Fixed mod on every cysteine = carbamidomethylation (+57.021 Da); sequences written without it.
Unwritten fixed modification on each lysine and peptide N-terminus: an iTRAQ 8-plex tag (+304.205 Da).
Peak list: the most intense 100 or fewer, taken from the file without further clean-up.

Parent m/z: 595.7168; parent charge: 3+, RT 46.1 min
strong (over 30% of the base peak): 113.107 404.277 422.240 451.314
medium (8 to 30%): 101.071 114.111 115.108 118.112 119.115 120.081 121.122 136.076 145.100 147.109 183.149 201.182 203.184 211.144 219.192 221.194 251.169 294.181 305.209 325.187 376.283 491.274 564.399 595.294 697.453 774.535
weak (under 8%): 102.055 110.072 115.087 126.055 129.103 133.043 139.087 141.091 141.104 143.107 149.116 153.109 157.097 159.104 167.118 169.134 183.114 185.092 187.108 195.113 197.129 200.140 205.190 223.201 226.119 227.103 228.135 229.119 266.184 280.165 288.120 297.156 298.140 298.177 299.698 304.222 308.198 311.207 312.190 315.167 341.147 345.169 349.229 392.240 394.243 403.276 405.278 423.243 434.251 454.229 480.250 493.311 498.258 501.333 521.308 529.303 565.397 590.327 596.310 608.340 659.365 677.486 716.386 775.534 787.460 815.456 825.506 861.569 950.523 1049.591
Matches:
1) VPPVQVSPLIK (99%)
Formula: C70[13C]14H145N19[15N]2O20 | Calculated mass: 1784.1385 Da | Bond coverage: 9 of 10 | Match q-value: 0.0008 | Species: Capra hircus | Neutral mass: 1784.129 Da
Marked peaks: 101.071: imm. Q, 113.107: reporter ion, 114.111: reporter ion, 115.108: reporter ion, 118.112: reporter ion, 119.115: reporter ion, 121.122: reporter ion, 280.165: int SPL-H2O, 294.181: int PPV, 297.156: int QVS-H2O, 298.177: int SPL, 305.209: cleaved tag, 315.167: int QVS, 325.187: int PVQ, 376.283: a1, 404.277: b1, 405.278: b1 M+1, 422.240: int PPVQ, 423.243: int PPVQ M+1, 451.314: y1, 501.333: b2, 521.308: int PPVQV, 564.399: y2, 565.397: y2 M+1, 608.340: int PPVQVS, 677.486: y3, 697.453: b4, 774.535: y4, 775.534: y4 M+1, 825.506: b5, 861.569: y5

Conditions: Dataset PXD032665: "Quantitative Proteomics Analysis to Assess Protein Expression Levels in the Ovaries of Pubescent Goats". Sample from Capra hircus. Conditions of this sample: strain: Anhui white goat; material: ovary; itraq mix: prepubertal and pubertal ovaries. Protease: trypsin. The measurements were made on Q Exactive HF.